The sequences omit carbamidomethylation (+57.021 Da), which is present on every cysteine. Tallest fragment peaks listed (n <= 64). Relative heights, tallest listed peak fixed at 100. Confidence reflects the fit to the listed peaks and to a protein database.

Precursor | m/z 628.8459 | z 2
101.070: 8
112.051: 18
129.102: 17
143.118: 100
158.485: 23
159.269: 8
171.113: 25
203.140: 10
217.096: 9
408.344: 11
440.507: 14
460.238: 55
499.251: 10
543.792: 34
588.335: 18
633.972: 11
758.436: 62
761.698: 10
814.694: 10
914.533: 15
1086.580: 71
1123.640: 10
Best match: AVGDGVAVKPTDK
Certainty: 90%
Modified residues: none
Calculated monoisotopic mass: 1255.6772 Da
Mass error: +0.0 ppm
Share of listed intensity explained: 74%
Bond coverage: 5 of 12
Protein match: PTS system N-acetylglucosamine-specific EIICBA component (nagE, P09323)
Taxon: Escherichia coli
Measured neutral mass: 1255.677 Da
Marked peaks:
101.070: 8 [n/a]
112.051: 18 [n/a]
129.102: 17 [y1-H2O]
143.118: 100 [a2]
158.485: 23 [n/a]
159.269: 8 [n/a]
171.113: 25 [b2]
203.140: 10 [n/a]
217.096: 9 [n/a]
408.344: 11 [n/a]
440.507: 14 [n/a]
460.238: 55 [y4]
499.251: 10 [b6]
543.792: 34 [y11++]
588.335: 18 [y5]
633.972: 11 [n/a]
758.436: 62 [y7]
761.698: 10 [n/a]
814.694: 10 [n/a]
914.533: 15 [y9]
1086.580: 71 [y11]
1123.640: 10 [n/a]

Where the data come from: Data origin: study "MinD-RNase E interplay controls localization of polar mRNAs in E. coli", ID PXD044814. Organism(s): Escherichia coli. Recorded for this sample: strain: chi1488 (minicell-producing); material: minicells (cell poles); extract: anti-GFP pull-down of MS2-GFP-bound RNA, on-bead tryptic digest. Digest: trypsin. Which instrument? Q Exactive Plus. Fragment m/z values are singly charged equivalents where a charge could be assigned, and as recorded otherwise.